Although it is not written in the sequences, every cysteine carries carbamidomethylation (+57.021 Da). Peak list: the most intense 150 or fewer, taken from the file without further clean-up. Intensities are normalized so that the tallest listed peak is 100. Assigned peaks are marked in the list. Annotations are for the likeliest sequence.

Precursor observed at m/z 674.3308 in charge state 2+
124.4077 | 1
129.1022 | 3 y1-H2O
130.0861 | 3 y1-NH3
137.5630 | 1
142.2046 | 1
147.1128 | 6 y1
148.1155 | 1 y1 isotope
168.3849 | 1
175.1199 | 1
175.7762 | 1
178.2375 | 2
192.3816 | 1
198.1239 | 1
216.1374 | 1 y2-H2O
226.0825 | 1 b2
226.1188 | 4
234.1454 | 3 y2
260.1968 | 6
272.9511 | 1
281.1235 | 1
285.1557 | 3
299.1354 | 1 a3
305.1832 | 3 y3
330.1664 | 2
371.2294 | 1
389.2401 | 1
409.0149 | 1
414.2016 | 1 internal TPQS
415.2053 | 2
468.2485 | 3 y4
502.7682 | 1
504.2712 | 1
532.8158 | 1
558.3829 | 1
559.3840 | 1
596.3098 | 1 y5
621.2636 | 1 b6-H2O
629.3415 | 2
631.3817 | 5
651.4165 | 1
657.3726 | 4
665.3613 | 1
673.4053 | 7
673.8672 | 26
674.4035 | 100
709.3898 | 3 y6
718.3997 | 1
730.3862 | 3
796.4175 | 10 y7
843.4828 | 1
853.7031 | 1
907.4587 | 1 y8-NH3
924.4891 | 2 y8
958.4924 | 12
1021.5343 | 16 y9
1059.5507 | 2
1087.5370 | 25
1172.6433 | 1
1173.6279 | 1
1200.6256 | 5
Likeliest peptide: [-17.0265]-QNTPQSLQYASK [99%]
Calculated mass: 1346.6466 Da
Matched intensity: 20%
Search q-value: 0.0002
Protein match: Pentatricopeptide repeat-containing protein 2, mitochondrial-like (LOC113504744, A0A7E5WRQ0)
Taxon: Trichoplusia ni
Neutral mass: 1346.647 Da
Residues the ladder does not order: Q1-N2

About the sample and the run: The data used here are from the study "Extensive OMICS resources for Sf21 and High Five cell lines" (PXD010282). The study's record names Spodoptera frugiperda and Trichoplusia ni. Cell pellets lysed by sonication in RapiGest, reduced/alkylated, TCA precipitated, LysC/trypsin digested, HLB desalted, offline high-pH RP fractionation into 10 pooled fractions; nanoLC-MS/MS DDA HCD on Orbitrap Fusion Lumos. Experimental condition: strain: High Five; material: cells; extract: tryptic peptides, high pH reversed-phase prefractionated; method: MaxQuant Andromeda peak list, HCD FTMS. Protein cleavage by trypsin. The peak lists were processed by MaxQuant, which moves fragments of known charge to their 1+ m/z.